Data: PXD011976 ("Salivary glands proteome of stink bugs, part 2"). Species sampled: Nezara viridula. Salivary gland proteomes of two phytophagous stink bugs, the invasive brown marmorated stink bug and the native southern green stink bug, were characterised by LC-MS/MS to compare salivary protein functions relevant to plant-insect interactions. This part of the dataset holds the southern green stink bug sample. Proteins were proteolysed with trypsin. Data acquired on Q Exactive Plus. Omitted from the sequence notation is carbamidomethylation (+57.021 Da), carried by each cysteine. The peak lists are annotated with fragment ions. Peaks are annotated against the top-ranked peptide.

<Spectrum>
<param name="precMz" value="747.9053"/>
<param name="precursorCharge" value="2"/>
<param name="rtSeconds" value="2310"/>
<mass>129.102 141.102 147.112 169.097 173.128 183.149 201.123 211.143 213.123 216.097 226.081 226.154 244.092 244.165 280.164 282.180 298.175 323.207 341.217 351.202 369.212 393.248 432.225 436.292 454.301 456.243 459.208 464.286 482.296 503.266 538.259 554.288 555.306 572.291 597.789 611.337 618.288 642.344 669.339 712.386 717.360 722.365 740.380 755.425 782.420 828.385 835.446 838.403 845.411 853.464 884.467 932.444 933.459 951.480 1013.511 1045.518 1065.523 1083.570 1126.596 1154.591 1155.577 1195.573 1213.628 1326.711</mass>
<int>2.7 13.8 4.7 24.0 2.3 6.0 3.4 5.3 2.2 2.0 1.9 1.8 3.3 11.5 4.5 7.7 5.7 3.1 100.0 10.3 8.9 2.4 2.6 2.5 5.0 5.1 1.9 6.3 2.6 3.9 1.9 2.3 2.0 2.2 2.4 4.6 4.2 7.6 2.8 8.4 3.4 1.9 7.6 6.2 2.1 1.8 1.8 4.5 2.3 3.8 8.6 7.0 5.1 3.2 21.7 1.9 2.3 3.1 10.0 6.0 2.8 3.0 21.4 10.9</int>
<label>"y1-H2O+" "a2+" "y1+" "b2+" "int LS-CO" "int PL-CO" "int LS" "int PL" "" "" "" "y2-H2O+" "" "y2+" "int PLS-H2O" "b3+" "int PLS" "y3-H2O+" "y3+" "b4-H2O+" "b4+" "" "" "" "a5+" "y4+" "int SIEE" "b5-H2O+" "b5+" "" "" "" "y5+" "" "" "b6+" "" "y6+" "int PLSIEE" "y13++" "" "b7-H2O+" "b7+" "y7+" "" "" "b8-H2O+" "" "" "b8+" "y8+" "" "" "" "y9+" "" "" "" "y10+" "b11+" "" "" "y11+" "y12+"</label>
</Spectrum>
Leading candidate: APLSIEEISVDPPK
How sure: 99%
PTMs: none | Elemental formula: C67H111N15O23 | Calculated monoisotopic mass: 1493.7977 Da | Precursor mass error: -1.1 ppm | Explained intensity: 83% | Cleavages seen: 13 of 13 | Protein: S-(hydroxymethyl)glutathione dehydrogenase (NEZAVI_LOCUS15397, A0A9P0HT88) | Protein's organism: Nezara viridula | Measured neutral mass: 1493.796 Da | Order taken from the database: none